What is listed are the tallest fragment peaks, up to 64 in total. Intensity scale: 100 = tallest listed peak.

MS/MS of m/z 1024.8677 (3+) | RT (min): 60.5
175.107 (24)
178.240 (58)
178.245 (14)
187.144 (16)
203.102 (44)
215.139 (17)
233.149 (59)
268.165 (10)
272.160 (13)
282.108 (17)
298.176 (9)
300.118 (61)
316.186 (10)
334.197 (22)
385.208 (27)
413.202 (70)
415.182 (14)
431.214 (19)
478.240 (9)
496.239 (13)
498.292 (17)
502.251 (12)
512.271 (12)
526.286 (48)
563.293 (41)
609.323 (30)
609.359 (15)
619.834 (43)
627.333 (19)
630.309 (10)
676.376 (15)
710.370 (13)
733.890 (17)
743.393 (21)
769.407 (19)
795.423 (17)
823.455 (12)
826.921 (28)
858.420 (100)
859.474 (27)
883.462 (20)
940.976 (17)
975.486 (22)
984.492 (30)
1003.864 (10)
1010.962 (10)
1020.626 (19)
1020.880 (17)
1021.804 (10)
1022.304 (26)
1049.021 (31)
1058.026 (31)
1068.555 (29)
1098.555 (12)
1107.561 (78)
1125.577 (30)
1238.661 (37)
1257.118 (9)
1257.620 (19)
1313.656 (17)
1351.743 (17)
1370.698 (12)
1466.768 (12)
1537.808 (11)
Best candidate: GHHVAQLDPLGILDADLDSFVPSDLITTI
Assignment confidence: very strong, 99%
Alternative assignments: none
Modifications: none
Mass error: -0.1 ppm
Bonds covered: 22 of 28
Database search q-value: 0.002
Protein match: 2-oxoglutarate dehydrogenase-like, mitochondrial (OGDHL, Q9ULD0)
Protein positions: 128-156
Species: Homo sapiens
Precursor neutral mass: 3071.581 Da
Labelled peaks: 175.107 TT-CO internal, 203.102 TT internal, 215.139 y2-H2O, 233.149 y2, 268.165 PLG internal, 282.108 PSD-H2O internal, 300.118 PSD internal, 316.186 y3-H2O, 334.197 y3, 413.202 b4-H2O, 415.182 LDAD internal, 431.214 b4, 478.240 b9++, 502.251 b5, 526.286 PSDLI internal, 563.293 b11++, 609.359 PLGILD internal, 619.834 b12++, 627.333 PSDLIT internal, 630.309 b6, 676.376 b13++, 733.890 b14++, 743.393 b7, 769.407 b15++, 826.921 b16++, 858.420 b8, 859.474 y8, 883.462 b17++, 940.976 b18++, 975.486 b19-H2O++, 984.492 b19++, 1049.021 b20-H2O++, 1058.026 b20++, 1068.555 b10, 1098.555 b21-H2O++, 1107.561 b21++, 1125.577 b11, 1238.661 b12, 1257.118 b24++, 1257.620 b24++ iso1, 1313.656 b25++, 1351.743 b13, 1466.768 b14, 1537.808 b15

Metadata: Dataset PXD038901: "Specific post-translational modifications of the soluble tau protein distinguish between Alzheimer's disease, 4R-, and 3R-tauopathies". Sample origin: Homo sapiens. Experimental condition: material: post mortem brain cortex. Digestion of the proteins employed trypsin. Fragmentation was carried out by HCD, with Orbitrap Fusion Lumos as the instrument.